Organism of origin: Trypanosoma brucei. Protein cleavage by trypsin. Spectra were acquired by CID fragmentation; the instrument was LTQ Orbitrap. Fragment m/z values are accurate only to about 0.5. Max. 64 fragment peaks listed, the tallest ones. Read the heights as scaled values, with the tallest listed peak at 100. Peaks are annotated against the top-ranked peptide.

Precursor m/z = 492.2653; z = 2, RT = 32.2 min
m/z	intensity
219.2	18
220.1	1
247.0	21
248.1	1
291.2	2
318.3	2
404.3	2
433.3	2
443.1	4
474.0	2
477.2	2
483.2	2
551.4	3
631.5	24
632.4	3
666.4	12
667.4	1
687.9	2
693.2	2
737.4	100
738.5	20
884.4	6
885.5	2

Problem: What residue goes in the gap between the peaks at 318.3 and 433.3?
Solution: The interval measures 115.0 and matches aspartate (D), residue mass 115.0.

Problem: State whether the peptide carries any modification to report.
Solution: No, none.

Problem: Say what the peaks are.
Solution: y3+ (291.2), y5+ (551.4), y6+ (666.4), y7+ (737.4), y8+ (884.4), b2+ (247.0), b3+ (318.3), b4+ (433.3), b6+ (693.2), a2+ (219.2), y6+ 13C (667.4), y7+ 13C (738.5), y8+ 13C (885.5)

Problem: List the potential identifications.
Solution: VFADFLGSK
Match probability: 99%

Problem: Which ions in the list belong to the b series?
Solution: b2, b3, b4 and b6.

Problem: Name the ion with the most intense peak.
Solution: The ion at m/z 737.4 is y7+, corresponding to the last 7 residues (ADFLGSK), charge 1+.